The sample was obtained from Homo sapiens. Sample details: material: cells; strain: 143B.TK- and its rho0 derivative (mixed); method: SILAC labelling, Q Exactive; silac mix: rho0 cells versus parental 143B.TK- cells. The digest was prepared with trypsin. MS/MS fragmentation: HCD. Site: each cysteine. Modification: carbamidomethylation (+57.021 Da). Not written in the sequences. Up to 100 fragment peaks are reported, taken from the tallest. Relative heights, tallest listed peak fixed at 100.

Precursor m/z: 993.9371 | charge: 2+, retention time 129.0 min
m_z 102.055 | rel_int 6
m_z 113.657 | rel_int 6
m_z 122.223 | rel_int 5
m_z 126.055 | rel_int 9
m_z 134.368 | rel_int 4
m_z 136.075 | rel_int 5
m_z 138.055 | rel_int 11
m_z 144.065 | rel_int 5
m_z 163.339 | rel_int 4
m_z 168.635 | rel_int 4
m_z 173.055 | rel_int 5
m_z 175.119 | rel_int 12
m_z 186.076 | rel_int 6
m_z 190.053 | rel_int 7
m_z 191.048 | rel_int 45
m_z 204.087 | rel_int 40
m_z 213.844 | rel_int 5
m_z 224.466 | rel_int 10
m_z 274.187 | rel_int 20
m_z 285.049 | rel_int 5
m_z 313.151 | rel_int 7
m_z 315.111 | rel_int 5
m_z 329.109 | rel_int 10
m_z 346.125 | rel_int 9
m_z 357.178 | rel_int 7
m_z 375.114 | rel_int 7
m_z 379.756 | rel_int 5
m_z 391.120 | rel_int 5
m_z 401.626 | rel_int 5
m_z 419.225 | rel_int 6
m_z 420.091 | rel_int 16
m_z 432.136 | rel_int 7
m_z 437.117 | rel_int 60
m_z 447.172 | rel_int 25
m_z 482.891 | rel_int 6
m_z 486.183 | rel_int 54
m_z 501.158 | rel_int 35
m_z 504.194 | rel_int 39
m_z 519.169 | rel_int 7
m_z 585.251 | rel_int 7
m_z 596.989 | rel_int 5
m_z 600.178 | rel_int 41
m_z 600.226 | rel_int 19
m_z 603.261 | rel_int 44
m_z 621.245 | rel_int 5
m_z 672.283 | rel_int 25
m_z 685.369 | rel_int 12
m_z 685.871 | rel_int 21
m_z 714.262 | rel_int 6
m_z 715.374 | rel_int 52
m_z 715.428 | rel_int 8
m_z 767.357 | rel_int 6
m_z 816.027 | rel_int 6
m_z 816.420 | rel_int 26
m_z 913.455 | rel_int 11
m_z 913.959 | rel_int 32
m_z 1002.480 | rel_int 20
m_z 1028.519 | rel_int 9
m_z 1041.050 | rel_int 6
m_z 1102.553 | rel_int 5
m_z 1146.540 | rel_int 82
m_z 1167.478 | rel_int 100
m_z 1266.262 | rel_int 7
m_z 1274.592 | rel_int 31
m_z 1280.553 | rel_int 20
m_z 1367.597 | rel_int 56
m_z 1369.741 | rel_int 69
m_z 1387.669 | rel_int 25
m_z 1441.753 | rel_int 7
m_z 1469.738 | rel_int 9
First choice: [Carbamyl]-M[Oxidation]MDYLQGSGETPQTDVR - probable, 85%
Molecular formula: C80H127N23O32S2 | Calculated mass: 1985.8459 Da | Precursor mass error: +6.9 ppm | Matched intensity: 33% | Protein: Neutral alpha-glucosidase AB (GANAB, Q14697) | Protein positions: 338-354
Identified fragments:
175.119: y1
274.187: y2
715.374: y6
816.420: y7
1002.480: y9
1146.540: y11
1274.592: y12
1387.669: y13
191.048: b1
437.117: b3
600.178: b4
767.357: y14-NH3++
102.055: Imm-E
136.075: Imm-Y